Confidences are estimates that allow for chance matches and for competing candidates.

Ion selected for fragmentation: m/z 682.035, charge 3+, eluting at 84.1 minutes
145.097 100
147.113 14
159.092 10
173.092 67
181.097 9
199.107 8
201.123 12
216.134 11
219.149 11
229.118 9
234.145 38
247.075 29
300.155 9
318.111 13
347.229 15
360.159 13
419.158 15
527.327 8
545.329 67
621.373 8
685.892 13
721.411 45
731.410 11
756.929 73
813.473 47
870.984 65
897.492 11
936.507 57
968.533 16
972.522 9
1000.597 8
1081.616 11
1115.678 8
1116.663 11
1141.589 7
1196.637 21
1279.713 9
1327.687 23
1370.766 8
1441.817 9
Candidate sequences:
#1 TAMDLAAEQLRLWPTLSK | 0.99
Chemical formula: C91H150N24O27S
Calculated monoisotopic mass: 2043.0823 Da
Matched intensity: 84%
Bonds covered: 13 of 17
Protein's organism: Mus musculus
Order not shown by the fragments: T1-A2, Q9-L10, R11-L12, P14-T15
Ion assignments: 145.097 = a2 | 756.929 = y13 2+ | 173.092 = b2 | 545.329 = y5 | 870.984 = y15 2+ | 936.507 = y16 2+ | 813.473 = y14 2+ | 721.411 = y12 2+ | 234.145 = y2 | 247.075 = int(MD) | 419.158 = b4 | 347.229 = y3 | 147.113 = y1 | 318.111 = int(AMD) | 685.892 = y11 2+ | 360.159 = int(MDL) | 201.123 = int(LS) | 216.134 = y2-H2O | 731.410 = y6 | 159.092 = imm W | 1441.817 = y12 | 300.155 = int(DLA) | 229.118 = int(DL) | 181.097 = int(PT-H2O) | 1000.597 = y8 | 1370.766 = y11 | 621.373 = y10 2+ | 199.107 = int(PT)

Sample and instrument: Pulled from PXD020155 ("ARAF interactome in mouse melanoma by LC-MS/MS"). Derived from Mus musculus. Conditions of this sample: strain: NRAS-mutated mouse melanoma cells; material: cultured melanoma cells; medium: HAM F-12 with 10% fetal bovine serum; extract: anti-ARAF immunoprecipitation, on-bead tryptic digest. The proteins had been digested by trypsin. Run on Q Exactive HF-X, fragmented with HCD.